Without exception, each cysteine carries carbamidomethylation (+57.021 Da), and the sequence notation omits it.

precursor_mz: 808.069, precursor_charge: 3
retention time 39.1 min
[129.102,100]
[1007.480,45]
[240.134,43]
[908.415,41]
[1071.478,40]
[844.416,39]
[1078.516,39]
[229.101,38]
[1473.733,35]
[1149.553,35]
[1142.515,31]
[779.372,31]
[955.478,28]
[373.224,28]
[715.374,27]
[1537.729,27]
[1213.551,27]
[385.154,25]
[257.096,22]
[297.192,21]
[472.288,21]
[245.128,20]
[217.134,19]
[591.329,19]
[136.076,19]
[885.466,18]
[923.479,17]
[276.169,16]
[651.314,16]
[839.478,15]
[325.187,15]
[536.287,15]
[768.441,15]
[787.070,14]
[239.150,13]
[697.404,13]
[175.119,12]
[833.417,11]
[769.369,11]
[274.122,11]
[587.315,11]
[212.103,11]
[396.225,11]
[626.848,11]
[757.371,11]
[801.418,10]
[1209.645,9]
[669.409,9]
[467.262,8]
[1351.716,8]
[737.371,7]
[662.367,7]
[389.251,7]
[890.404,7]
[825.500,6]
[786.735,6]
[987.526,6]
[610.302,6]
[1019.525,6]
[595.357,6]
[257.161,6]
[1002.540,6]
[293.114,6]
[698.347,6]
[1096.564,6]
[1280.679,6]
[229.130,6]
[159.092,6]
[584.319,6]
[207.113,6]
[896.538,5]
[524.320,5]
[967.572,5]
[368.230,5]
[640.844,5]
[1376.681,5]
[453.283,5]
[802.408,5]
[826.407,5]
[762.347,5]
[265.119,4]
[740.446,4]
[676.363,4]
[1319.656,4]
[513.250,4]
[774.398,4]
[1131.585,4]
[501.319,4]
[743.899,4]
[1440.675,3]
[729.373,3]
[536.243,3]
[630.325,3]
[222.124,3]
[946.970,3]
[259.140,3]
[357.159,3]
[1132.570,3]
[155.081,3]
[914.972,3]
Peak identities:
| m/z | ion |
|---|---|
| 175.119 | y1 +R |
| 276.169 | y2 +T |
| 389.251 | y3 +L |
| 536.287 | y4 +M[+15.9949] |
| 651.314 | y5 +D |
| 779.372 | y6 +Q |
| 908.415 | y7 +E |
| 1071.478 | y8 +Y |
| 536.243 | y8++ |
| 1142.515 | y9 +A |
| 1213.551 | y10 +A |
| 1440.675 | y13 +GGI |
| 1537.729 | y14 +P |
| 769.369 | y14++ |
| 833.417 | y15++ +K |
| 955.478 | y17++ +PF |
| 1019.525 | y18++ +K |
| 1131.585 | y20++ +IQ[-17.0265] |
| 274.122 | b2 +CI |
| 385.154 | b3 +Q[-17.0265] |
| 513.250 | b4 +K |
| 610.302 | b5 +P |
| 757.371 | b6 +F |
| 885.466 | b7 +K |
| 1096.564 | b10 +PGG |
| 1209.645 | b11 +I |
| 1280.679 | b12 +A |
| 640.844 | b12++ |
| 1351.716 | b13 +A |
| 676.363 | b13++ |
| 259.140 | y2-NH3 |
| 472.288 | y4-CH4SO |
| 587.315 | y5-CH4SO |
| 715.374 | y6-CH4SO |
| 762.347 | y6-NH3 |
| 844.416 | y7-CH4SO |
| 890.404 | y7-H2O |
| 1007.480 | y8-CH4SO |
| 1078.516 | y9-CH4SO |
| 1149.553 | y10-CH4SO |
| 1319.656 | y12-CH4SO |
| 1376.681 | y13-CH4SO |
| 1473.733 | y14-CH4SO |
| 737.371 | y14-CH4SO++ |
| 801.418 | y15-CH4SO++ |
| 923.479 | y17-CH4SO++ |
| 946.970 | y17-NH3++ |
| 987.526 | y18-CH4SO++ |
| 357.159 | a3 |
| 729.373 | a6 |
| 786.735 | p-CH4SO+++ |
| 212.103 | internal PGG |
| 325.187 | internal PGGI |
| 373.224 | internal KPF |
| 396.225 | internal PGGIA |
| 467.262 | internal PGGIAA |
| 501.319 | internal KPFK |
| 584.319 | internal PFKPGG |
| 136.076 | imm(Y) |
| 787.070 | p-CH4SO+++ isotope |
Assignment: CIQ[-17.0265]KPFKPGGIAAYEQDM[+15.9949]LTR
Confidence in the match: medium
Other possibilities: -
Neutral mass: 2421.185 Da

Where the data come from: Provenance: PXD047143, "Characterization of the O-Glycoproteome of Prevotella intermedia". The analysed material came from Prevotella intermedia ATCC 25611 = DSM 20706. Conditions of this sample: strain: ATCC 25611. Proteolysis: trypsin. Acquisition was done on Orbitrap Fusion Lumos.